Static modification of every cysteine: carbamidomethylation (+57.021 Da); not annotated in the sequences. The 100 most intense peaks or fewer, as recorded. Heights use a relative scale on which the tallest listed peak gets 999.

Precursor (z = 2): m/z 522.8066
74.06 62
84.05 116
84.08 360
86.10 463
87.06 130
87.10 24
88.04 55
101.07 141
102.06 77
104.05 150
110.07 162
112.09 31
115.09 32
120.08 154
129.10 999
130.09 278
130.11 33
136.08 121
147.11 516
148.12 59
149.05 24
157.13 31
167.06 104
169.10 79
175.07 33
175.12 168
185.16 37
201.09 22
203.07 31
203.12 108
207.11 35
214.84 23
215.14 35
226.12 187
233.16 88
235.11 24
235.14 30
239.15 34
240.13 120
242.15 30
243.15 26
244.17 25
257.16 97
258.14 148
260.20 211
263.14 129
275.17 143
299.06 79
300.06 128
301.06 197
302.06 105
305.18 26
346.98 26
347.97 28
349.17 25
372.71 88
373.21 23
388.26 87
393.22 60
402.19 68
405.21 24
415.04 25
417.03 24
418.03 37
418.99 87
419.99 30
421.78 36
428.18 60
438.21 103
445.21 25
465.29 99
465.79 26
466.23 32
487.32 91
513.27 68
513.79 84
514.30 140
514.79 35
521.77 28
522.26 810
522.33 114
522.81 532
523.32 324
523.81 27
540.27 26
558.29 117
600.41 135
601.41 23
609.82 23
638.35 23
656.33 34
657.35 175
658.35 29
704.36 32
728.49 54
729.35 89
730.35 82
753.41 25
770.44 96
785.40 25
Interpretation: DSNKIVIQK
Reliability: firm
Could also be: nothing close
Modifications: none; Formula: C45H81N13O15; Calculated monoisotopic mass: 1043.5975 Da; Share of listed intensity explained: 49%; Cleavages seen: 7 of 8; Measured neutral mass: 1043.599 Da
Annotation:
  84.05 imm Q-NH3
  84.08 imm K-NH3
  86.10 imm L/I
  87.06 imm N
  87.10 imm L/I M+1
  88.04 a1
  101.07 imm Q
  129.10 y1-H2O
  130.09 y1-NH3
  130.11 y1-H2O M+1
  147.11 y1
  148.12 y1 M+1
  175.07 a2
  203.07 b2
  244.17 y4^2
  257.16 y2-H2O
  258.14 y2-NH3
  275.17 y2
  388.26 y3
  421.78 y7^2
  428.18 b4-NH3
  445.21 b4
  465.29 y8^2
  465.79 y8^2 M+1
  487.32 y4
  522.81 parent^2
  540.27 b5-H2O
  558.29 b5
  600.41 y5
  601.41 y5 M+1
  657.35 b6
  658.35 b6 M+1
  753.41 b7-NH3
  770.44 b7

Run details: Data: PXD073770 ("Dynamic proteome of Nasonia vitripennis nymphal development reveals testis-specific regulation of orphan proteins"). The biological material was derived from Nasonia vitripennis. The protein sample was treated with trypsin for digestion. The peptides were measured on Q Exactive HF.